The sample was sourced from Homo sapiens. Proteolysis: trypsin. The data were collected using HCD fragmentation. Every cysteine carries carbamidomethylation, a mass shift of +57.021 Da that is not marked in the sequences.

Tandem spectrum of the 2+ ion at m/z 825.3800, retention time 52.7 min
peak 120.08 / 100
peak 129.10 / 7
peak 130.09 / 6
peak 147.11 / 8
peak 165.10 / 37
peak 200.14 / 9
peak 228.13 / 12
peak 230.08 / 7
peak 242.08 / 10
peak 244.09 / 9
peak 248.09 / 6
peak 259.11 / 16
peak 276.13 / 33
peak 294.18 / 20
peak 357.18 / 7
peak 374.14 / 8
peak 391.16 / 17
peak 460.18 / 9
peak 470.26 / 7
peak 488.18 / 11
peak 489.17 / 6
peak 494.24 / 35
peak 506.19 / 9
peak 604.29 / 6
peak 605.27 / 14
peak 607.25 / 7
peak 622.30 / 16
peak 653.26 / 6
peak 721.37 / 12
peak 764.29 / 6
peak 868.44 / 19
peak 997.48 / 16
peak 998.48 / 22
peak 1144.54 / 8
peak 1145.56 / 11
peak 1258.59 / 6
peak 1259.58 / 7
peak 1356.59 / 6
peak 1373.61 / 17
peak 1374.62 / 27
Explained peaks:
| m/z | ion |
|---|---|
| 147.11 | y1 |
| 294.18 | y2 |
| 1145.56 | y8 |
| 276.13 | b2 |
| 391.16 | b3 |
| 1356.59 | b10 |
| 129.10 | y1-H2O |
| 130.09 | y1-NH3 |
| 259.11 | b2-NH3 |
| 374.14 | b3-NH3 |
| 488.18 | b4-NH3 |
| 764.29 | b6-NH3 |
| 230.08 | int. DN |
| 244.09 | int. QD |
| 506.19 | int. DNFE |
| 120.08 | imm. F |
Likeliest peptide: FQDNFEFIQ(deam)WFK 65%; else FQDN(deam)FEFIQWFK 25%
Positional isomers that this scan does not fully resolve.
From protein: Microtubule-associated protein RP/EB family member 3 (MAPRE3, Q9UPY8)
Position in protein: 101-112
Species: Homo sapiens
Observed mass: 1648.745 Da